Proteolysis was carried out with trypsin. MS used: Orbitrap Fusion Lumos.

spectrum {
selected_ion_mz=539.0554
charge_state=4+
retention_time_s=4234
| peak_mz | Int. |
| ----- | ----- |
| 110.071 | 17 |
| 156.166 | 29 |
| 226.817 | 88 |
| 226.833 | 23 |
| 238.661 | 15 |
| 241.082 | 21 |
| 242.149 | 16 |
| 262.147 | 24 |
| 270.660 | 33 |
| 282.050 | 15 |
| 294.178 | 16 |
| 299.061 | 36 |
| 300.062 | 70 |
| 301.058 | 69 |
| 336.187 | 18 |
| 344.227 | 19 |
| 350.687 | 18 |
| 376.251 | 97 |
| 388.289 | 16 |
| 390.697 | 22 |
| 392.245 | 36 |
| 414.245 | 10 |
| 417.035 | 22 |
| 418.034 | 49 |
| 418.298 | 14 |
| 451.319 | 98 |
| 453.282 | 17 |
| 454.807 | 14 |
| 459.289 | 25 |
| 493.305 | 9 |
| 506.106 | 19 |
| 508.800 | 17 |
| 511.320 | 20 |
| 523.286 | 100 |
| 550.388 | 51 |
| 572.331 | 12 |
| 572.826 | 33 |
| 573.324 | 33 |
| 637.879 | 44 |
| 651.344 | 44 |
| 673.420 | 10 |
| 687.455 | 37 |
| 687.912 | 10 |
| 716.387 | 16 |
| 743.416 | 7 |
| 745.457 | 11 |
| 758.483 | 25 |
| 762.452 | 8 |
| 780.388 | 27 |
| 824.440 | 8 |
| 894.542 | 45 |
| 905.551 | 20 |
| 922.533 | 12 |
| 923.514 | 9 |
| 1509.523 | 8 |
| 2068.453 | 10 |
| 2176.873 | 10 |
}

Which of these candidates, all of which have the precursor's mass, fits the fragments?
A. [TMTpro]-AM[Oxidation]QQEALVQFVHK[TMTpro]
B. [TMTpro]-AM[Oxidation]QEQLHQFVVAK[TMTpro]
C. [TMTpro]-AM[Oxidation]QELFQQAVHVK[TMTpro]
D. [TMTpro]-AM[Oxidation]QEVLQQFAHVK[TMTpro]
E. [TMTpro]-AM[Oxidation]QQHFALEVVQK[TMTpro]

Answer: D

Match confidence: 99%
Labelled peaks: 451.319 y1; 550.388 y2; 344.227 y3^2; 758.483 y4; 905.551 y5; 453.282 y5^2; 637.879 y8^2; 376.251 b1; 523.286 b2; 651.344 b3; 780.388 b4; 508.800 y6-NH3^2; 572.826 y7-NH3^2; 743.416 y10-NH3^2; 459.289 b2-CH4SO; 716.387 b4-CH4SO; 242.149 internal LQ; 110.071 imm H; 573.324 y7-NH3^2 iso1